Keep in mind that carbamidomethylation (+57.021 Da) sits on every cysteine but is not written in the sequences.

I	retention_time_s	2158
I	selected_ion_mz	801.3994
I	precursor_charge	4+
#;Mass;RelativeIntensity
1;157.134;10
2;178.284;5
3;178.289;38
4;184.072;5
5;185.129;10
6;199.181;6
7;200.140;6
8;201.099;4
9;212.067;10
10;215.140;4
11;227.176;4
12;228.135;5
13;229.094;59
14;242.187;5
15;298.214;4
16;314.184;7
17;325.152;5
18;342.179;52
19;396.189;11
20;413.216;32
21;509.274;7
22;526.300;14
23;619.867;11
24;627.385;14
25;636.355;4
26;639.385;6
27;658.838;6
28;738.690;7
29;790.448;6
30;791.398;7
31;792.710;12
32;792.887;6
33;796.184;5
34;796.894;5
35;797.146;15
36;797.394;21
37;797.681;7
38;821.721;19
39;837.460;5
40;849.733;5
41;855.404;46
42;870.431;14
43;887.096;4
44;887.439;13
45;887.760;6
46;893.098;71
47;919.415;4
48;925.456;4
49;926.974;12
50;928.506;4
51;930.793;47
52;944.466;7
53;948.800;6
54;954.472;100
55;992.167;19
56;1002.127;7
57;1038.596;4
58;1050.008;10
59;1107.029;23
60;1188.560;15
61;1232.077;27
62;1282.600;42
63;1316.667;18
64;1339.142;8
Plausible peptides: {"NNIAIITSYNDMLSAHQPYEHYPEIIR": "99%"}
Intensity explained: 83%
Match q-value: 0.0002
Protein: Phosphogluconate dehydratase (edd, P0ADF7)
Residues whose order the peaks leave open: D11-M12, S14-A15, H16-Q17, P18-H21, P23-R27
Matched peaks: 627.385 y5, 790.448 y6, 1316.667 y10, 658.838 y10²⁺, 791.398 y12²⁺, 870.431 y14²⁺, 926.974 y15²⁺, 1050.008 y17²⁺, 1107.029 y18²⁺, 1188.560 y19²⁺, 792.710 y19³⁺, 1232.077 y20²⁺, 821.721 y20³⁺, 1282.600 y21²⁺, 855.404 y21³⁺, 1339.142 y22²⁺, 893.098 y22³⁺, 930.793 y23³⁺, 954.472 y24³⁺, 992.167 y25³⁺, 229.094 b2, 342.179 b3, 413.216 b4, 526.300 b5, 639.385 b6, 212.067 b2-NH3, 325.152 b3-NH3, 396.189 b4-NH3, 509.274 b5-NH3, 201.099 a2, 314.184 a3, 796.894 prec-H2O⁴⁺, 797.146 prec-NH3⁴⁺, 157.134 internal IA-CO, 185.129 internal IA, 199.181 internal II-CO, 200.140 internal NI-CO, 215.140 internal IT, 227.176 internal II, 228.135 internal NI, 298.214 internal IAI, 797.394 prec-NH3⁴⁺ isotope

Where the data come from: Source species: Escherichia coli. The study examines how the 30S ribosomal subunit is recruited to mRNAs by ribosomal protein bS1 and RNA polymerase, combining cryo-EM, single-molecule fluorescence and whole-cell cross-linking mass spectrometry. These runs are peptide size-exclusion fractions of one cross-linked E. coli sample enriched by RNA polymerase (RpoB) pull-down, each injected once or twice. Conditions of this sample: fraction: peptide SEC fraction 6. Proteins were cut into peptides with trypsin. Measured on Orbitrap Fusion Lumos (HCD).